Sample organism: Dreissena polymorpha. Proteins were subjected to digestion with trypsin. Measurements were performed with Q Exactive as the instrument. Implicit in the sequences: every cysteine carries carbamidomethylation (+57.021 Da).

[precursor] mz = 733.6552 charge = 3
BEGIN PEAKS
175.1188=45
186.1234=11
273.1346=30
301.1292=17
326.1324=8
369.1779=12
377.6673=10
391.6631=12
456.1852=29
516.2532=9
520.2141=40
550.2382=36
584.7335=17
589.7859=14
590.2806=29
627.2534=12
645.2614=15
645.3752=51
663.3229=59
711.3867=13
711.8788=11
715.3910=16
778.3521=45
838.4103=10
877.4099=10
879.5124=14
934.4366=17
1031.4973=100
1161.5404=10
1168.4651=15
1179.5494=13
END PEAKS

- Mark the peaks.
  m/z 1031.4973: y10
m/z 663.3229: y6
m/z 175.1188: y1
m/z 778.3521: y7
m/z 520.2141: b8++
m/z 550.2382: y5
m/z 273.1346: a2
m/z 456.1852: b7++
m/z 934.4366: y9
m/z 584.7335: b9++
m/z 301.1292: b2
m/z 645.2614: b5
m/z 1168.4651: b9
m/z 391.6631: b6++
m/z 627.2534: b5-H2O
m/z 369.1779: internal PGVD
m/z 877.4099: y8
m/z 516.2532: y10++

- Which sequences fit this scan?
  HYENTHEQEPGVDIGTCGR
Probability: 0.99